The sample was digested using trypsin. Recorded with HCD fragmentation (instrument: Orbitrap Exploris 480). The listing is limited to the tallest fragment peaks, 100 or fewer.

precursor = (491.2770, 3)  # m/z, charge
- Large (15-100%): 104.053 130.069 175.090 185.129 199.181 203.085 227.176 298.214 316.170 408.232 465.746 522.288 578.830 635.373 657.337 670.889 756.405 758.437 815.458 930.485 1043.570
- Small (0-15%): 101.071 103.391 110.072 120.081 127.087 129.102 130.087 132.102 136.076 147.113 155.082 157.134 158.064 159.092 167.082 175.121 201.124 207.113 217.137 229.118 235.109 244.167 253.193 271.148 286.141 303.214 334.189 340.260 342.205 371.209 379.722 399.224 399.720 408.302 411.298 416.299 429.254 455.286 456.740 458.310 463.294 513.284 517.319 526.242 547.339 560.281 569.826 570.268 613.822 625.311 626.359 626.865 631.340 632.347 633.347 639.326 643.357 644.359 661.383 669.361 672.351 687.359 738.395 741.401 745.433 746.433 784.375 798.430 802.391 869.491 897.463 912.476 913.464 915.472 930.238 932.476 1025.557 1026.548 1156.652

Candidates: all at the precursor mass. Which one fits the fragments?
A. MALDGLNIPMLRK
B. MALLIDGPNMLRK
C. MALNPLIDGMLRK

B = MALLIDGPNMLRK.

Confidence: confident, 99%
Identified fragments: y1 +K (147.113), y2 +R (303.214), y3 +L (416.299), y4 +M (547.339), y5 +N (661.383), y6 +P (758.437), y6++ (379.722), y7 +G (815.458), y7++ (408.232), y8 +D (930.485), y8++ (465.746), y9 +I (1043.570), y9++ (522.288), y10 +L (1156.652), y10++ (578.830), y11++ +L (635.373), y12++ +A (670.889), b2 +MA (203.085), b3 +L (316.170), b4 +L (429.254), y1-H2O (129.102), y1-NH3 (130.087), y5-NH3 (644.359), y6-NH3++ (371.209), y7-NH3 (798.430), y7-NH3++ (399.720), y8-H2O (912.476), y8-NH3 (913.464), y8-H2O++ (456.740), y9-H2O (1025.557), y9-NH3 (1026.548), y9-H2O++ (513.284), y10-H2O++ (569.826), y11-NH3++ (626.865), a2 (175.090), GP-CO internal (127.087), GP internal (155.082), AL-CO internal (157.134), AL internal (185.129), LL-CO internal (199.181), ID-CO internal (201.124), LL internal (227.176), ID internal (229.118), IDG internal (286.141), ALL internal (298.214), LLI internal (340.260), LID internal (342.205), LIDG internal (399.224), ALLI internal (411.298), LLID internal (455.286), M immonium (104.053)